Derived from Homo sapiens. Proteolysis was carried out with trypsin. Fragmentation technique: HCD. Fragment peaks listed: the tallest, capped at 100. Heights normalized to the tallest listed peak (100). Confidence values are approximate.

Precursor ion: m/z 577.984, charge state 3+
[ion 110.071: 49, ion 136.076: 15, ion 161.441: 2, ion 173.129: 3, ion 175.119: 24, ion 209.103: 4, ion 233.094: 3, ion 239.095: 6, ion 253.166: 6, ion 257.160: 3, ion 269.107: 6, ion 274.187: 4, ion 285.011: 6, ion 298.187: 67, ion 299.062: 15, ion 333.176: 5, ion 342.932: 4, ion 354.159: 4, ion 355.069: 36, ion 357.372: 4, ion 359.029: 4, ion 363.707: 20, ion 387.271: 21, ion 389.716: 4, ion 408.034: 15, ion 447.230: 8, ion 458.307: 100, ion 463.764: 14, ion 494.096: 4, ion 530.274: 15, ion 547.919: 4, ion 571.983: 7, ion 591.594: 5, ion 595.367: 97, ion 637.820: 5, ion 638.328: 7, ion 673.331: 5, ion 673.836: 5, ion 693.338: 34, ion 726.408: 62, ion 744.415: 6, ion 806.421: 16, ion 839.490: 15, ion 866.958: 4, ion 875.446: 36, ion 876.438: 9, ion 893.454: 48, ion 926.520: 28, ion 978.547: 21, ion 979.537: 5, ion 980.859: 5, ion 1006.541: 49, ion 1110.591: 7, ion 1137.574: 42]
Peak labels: y1+ +R 175.119; y2+ +V 274.187; y3+ +I 387.271; y4+ +A 458.307; y5+ +H 595.367; y5++ 298.187; y6+ +M 726.408; y6++ 363.707; y7+ +L 839.490; y8+ +S 926.520; y8++ 463.764; b4+ 530.274; b5+ +Y 693.338; b6+ +L 806.421; b7+ +S 893.454; b7++ 447.230; b8+ +L 1006.541; b9+ +M 1137.574; b10++ +H 637.820; y2-NH3+ 257.160; b2-NH3+ 253.166; b7-H2O+ 875.446; a8+ 978.547; prec-H2O+++ 571.983; HA internal 209.103; MH internal 269.107; immonium H 110.071; immonium Y 136.076; b10++ isotope 638.328
Candidate sequences: {"LRMEYLSLMHAIVR": "high"}
Modified residues: none
Calculated mass: 1730.9324 Da
Matched intensity: 83%
Cleavages seen: 10 of 13
Species: Homo sapiens
Observed mass: 1730.930 Da
Residues the ladder does not order: L1-E4